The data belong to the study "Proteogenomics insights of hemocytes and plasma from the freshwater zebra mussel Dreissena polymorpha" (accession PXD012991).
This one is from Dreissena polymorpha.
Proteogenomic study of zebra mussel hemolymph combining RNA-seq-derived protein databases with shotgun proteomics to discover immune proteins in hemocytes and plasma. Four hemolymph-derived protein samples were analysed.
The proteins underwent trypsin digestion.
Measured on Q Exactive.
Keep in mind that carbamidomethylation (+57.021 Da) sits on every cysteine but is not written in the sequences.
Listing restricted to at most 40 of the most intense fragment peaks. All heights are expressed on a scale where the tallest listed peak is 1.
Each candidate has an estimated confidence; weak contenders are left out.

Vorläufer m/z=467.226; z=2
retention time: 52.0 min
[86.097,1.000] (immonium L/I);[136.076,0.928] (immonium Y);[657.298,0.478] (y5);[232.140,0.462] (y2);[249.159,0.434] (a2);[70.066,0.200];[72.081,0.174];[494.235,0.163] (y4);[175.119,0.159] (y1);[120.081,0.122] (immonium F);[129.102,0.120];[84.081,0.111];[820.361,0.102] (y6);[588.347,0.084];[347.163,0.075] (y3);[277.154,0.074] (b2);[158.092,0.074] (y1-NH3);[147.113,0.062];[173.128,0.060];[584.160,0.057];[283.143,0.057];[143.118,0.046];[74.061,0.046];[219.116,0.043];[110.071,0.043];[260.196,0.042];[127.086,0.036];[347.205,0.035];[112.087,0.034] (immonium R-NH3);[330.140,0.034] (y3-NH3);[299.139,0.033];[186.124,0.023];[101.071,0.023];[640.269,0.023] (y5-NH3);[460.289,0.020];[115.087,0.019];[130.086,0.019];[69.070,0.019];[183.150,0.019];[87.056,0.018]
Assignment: LYYFDGR
Conf.: very strong, 99%
Competing matches: nothing close
Monoisotopic mass: 932.4392 Da
Neutral mass: 932.437 Da
Stretches of unproven order: none